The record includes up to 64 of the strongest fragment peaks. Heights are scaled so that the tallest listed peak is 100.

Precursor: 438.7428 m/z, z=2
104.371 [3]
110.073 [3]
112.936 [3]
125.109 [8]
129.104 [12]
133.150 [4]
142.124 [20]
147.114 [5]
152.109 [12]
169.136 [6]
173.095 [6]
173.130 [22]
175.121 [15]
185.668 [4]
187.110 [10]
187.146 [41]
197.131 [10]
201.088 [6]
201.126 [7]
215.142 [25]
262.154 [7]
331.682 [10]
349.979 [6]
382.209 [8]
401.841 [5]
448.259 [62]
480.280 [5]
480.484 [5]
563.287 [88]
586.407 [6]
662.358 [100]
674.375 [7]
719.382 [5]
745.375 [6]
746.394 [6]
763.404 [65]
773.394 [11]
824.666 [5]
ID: LTVDK(+58.01)SR
Est. probability: 75%
Other contenders: something unlisted (prob. 25%)
Precursor neutral mass: 875.471 Da
Peaks accounted for: 173.130 is internal TV-CO, 175.121 is y1, 187.146 is a2, 197.131 is b2-H2O, 201.126 is internal TV, 215.142 is b2, 262.154 is y2, 331.682 is y5(2+), 382.209 is y6(2+), 448.259 is y3, 563.287 is y4, 662.358 is y5, 763.404 is y6

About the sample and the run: Digestion was done with trypsin. The instrument used was Orbitrap Fusion.